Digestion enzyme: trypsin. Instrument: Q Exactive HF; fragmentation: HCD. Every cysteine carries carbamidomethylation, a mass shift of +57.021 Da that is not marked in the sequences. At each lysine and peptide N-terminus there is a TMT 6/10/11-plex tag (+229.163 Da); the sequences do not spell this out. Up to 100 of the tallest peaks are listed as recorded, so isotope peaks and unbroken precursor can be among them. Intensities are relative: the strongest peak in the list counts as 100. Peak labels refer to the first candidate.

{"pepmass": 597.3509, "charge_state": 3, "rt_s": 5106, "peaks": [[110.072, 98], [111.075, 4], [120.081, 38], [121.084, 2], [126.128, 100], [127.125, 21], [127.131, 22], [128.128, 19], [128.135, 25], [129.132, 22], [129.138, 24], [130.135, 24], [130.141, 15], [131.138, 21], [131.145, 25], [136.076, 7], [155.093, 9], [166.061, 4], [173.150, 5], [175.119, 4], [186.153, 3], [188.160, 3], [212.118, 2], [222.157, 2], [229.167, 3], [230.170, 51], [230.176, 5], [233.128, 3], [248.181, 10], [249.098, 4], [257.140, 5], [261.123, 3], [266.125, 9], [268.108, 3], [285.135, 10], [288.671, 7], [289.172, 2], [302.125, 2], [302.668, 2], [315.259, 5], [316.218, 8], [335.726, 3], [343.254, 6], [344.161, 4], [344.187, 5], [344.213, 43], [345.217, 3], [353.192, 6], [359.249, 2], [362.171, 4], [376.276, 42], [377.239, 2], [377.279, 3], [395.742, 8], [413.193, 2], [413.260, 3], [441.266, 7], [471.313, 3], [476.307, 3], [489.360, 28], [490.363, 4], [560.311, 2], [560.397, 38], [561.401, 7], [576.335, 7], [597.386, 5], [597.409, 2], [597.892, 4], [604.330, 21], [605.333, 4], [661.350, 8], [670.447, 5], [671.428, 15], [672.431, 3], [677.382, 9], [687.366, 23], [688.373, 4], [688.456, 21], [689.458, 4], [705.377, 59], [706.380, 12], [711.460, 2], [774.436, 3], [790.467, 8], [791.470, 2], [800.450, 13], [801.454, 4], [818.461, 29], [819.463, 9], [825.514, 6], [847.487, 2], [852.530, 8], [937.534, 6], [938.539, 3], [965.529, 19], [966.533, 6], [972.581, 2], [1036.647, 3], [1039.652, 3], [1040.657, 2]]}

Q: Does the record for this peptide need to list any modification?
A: No, there is none to report.

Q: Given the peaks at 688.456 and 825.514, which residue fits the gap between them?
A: The spacing comes out at 137.058. That corresponds to histidine (H), residue mass 137.059.

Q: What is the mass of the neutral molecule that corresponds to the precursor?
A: It is 1789.031 Da, since (m/z − 1.00728) × 3 gives that value.

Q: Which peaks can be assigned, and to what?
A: 376.276 (y1); 489.360 (y2); 560.397 (y3); 688.456 (y4); 825.514 (y5); 413.260 (y5^2); 972.581 (y6); 344.213 (b1); 441.266 (b2); 604.330 (b3); 705.377 (b4); 818.461 (b5); 965.529 (b6); 359.249 (y1-NH3); 670.447 (y4-H2O); 671.428 (y4-NH3); 687.366 (b4-H2O); 800.450 (b5-H2O); 316.218 (a1); 576.335 (a3); 677.382 (a4); 790.467 (a5); 937.534 (a6); 233.128 (internal-PY-CO); 257.140 (internal-FH-CO); 261.123 (internal-PY); 266.125 (internal-HQ); 285.135 (internal-FH); 344.161 (internal-PYT-H2O); 362.171 (internal-PYT); 413.193 (internal-FHQ); 110.072 (imm H); 120.081 (imm F); 136.076 (imm Y); 230.170 (tag ion); 126.128 (reporter ion); 127.125 (reporter ion); 127.131 (reporter ion); 128.128 (reporter ion); 128.135 (reporter ion); 129.132 (reporter ion); 129.138 (reporter ion); 130.135 (reporter ion); 130.141 (reporter ion); 131.138 (reporter ion); 131.145 (reporter ion); 111.075 (imm H 13C); 121.084 (imm F 13C); 345.217 (b1 13C); 377.279 (y1 13C); 490.363 (y2 13C); 561.401 (y3 13C); 605.333 (b3 13C); 672.431 (y4-NH3 13C); 688.373 (b4-H2O 13C); 689.458 (y4 13C); 706.380 (b4 13C); 791.470 (a5 13C); 801.454 (b5-H2O 13C); 819.463 (b5 13C); 938.539 (a6 13C); 966.533 (b6 13C)

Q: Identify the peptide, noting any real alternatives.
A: NPYTIFHQALK
Estimated confidence: almost certain

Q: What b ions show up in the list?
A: b1, b2, b3, b4, b5 and b6.